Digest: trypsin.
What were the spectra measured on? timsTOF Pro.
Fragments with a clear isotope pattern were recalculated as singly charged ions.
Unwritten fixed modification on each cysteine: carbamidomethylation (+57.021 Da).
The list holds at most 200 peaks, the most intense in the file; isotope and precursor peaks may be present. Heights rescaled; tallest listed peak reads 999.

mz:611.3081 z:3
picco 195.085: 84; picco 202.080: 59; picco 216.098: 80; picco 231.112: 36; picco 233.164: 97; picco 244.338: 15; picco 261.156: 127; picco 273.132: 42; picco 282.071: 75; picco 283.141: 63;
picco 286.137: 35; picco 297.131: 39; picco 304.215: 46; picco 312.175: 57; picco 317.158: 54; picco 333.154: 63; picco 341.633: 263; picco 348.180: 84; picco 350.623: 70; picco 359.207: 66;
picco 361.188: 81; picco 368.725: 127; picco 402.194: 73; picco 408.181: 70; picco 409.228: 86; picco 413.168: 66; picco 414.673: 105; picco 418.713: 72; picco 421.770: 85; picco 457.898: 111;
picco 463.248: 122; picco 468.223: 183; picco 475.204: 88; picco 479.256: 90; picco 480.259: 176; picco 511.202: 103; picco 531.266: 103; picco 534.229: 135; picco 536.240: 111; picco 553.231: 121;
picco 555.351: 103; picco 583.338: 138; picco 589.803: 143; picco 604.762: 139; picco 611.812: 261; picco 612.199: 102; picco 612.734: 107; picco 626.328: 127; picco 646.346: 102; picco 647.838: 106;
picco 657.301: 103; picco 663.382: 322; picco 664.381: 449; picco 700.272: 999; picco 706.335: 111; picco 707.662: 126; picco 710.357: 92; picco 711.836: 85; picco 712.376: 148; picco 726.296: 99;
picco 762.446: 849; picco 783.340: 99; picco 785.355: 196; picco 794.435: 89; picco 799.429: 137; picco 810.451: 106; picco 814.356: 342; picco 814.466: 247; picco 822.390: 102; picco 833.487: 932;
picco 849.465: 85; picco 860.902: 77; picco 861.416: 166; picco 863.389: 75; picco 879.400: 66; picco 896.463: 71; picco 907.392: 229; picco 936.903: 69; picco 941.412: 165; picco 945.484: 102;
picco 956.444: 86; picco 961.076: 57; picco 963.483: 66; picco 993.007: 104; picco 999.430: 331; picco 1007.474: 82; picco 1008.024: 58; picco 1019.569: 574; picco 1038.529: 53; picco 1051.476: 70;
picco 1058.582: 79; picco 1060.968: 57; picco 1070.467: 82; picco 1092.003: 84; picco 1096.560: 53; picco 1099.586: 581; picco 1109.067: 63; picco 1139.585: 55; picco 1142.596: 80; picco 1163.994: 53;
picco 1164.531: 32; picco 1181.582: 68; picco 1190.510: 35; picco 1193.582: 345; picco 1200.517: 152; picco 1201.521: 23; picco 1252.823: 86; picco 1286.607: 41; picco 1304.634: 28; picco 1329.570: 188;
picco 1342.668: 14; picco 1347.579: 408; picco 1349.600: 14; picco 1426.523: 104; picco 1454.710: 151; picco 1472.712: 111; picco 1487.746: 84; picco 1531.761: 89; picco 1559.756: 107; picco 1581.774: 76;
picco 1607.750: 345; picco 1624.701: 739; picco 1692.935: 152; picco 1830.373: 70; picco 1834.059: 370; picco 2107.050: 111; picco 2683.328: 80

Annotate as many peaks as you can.
m/z 261.156: y2+
m/z 479.256: y4+
m/z 663.382: y6+
m/z 762.446: y7+
m/z 833.487: y8+
m/z 1019.569: y9+
m/z 553.231: b5+
m/z 700.272: b6+
m/z 999.430: b8+
m/z 1070.467: b9+
m/z 646.346: y6-NH3+
m/z 341.633: b6-H2O++
m/z 333.154: int AFN

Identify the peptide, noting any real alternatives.
HNATEM[+15.9949]IWAVLAAFNK (0.99)